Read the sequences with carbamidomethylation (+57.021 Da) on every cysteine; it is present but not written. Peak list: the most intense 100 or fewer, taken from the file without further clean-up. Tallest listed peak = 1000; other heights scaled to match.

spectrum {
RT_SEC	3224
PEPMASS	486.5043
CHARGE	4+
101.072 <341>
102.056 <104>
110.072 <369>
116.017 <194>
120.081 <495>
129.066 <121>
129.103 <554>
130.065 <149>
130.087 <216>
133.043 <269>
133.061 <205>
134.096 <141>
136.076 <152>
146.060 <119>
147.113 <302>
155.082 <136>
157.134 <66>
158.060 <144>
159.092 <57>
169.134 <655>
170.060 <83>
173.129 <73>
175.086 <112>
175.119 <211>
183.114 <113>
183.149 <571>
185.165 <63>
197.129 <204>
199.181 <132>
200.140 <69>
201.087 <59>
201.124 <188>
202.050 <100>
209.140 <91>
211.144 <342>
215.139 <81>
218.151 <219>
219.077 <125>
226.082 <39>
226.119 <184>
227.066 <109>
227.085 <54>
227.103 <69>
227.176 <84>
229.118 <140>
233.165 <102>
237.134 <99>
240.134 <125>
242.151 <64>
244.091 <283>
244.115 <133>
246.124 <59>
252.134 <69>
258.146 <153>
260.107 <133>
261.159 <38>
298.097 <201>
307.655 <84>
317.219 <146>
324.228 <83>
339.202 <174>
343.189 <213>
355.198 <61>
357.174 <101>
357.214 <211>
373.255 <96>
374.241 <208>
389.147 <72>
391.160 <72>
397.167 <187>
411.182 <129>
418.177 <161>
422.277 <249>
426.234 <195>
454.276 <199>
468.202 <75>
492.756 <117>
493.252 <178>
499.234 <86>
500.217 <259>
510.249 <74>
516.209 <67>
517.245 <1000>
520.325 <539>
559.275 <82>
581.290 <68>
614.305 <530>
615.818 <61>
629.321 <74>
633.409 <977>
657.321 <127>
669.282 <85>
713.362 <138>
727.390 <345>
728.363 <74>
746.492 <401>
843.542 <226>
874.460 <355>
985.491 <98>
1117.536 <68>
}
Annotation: 147.113 = y1 | 218.151 = y2 | 317.219 = y3 | 454.276 = y4 | 727.390 = y6 | 874.460 = y7 | 1117.536 = y9 | 559.275 = y9++ | 615.818 = y10++ | 258.146 = b2 | 357.214 = b3 | 517.245 = b4 | 614.305 = b5 | 307.655 = b5++ | 713.362 = b6 | 129.103 = y1-H2O | 130.087 = y1-NH3 | 200.140 = y2-H2O | 201.124 = y2-NH3 | 985.491 = y8-NH3 | 493.252 = y8-NH3++ | 240.134 = b2-H2O | 339.202 = b3-H2O | 499.234 = b4-H2O | 500.217 = b4-NH3 | 357.174 = int. LDQ | 389.147 = int. EVC | 391.160 = int. DQF | 397.167 = int. CHV | 411.182 = int. LCH | 468.202 = int. CHVA | 510.249 = int. LCHV | 101.072 = imm Q | 102.056 = imm E | 110.072 = imm H | 120.081 = imm F | 133.043 = imm C(cam)
Match: KEVCPVLDQFLCHVAK (prob. 99%)
Modifications: only the fixed ones | Precursor error: +3.9 ppm | Cleavages seen: 12 of 15 | Taxon: Homo sapiens

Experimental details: Taxonomy: Homo sapiens. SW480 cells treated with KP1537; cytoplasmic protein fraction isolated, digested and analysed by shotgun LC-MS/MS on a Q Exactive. Proteins were digested with trypsin. Note that fragmentation was by HCD.